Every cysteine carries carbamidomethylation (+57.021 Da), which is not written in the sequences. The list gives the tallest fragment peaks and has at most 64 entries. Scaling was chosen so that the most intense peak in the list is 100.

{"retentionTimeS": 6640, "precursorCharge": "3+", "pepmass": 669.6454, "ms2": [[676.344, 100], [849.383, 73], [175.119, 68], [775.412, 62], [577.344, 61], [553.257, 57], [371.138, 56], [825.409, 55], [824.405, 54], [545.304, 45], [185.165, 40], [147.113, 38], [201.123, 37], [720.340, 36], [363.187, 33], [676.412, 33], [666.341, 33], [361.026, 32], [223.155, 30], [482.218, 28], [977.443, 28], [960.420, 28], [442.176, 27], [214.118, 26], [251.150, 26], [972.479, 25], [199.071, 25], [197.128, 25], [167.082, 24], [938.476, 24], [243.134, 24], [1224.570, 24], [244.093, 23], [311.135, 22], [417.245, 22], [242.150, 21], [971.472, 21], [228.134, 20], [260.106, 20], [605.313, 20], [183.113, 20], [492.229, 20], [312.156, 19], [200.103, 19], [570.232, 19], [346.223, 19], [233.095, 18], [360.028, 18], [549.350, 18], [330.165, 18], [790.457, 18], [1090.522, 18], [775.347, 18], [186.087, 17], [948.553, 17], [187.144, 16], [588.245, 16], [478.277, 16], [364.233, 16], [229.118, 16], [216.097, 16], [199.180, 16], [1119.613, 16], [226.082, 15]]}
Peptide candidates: {"EMQAQLSELQEDLESEK": "almost certain, 99%"}
Modifications: none | Chemical formula: C82H135N21O35S | Mass error: -0.3 ppm | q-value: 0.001
Interpreted peaks: y7+ = 849.38; b3-H2O+ = 371.14; y1+ = 147.11; y6+ = 720.34; y3+ = 363.19; y8+ = 977.44; y8-NH3+ = 960.42; b4-H2O+ = 442.18; y5+ = 605.31; y4+ = 492.23; int LSE-H2O = 312.16; b5-H2O+ = 570.23; a2+ = 233.10; int LSE = 330.17; y9+ = 1090.52; b5+ = 588.25
Another precursor seems to contribute: LNAGEVVVGDGGYVMQLER, 3+, precursor 669.34. Ions: y1+ = 175.12; b2+ = 228.13; y3+ = 417.25; y4+ = 545.30; y5+ = 676.34; y6+ = 775.41; y7+ = 938.48; y11+ = 1224.57

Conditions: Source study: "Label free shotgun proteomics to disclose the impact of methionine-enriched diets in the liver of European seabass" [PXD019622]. Taxonomy: Dicentrarchus labrax. The sample: material: liver; time: 85 days of feeding. The digestion used trypsin. The data come from Q Exactive.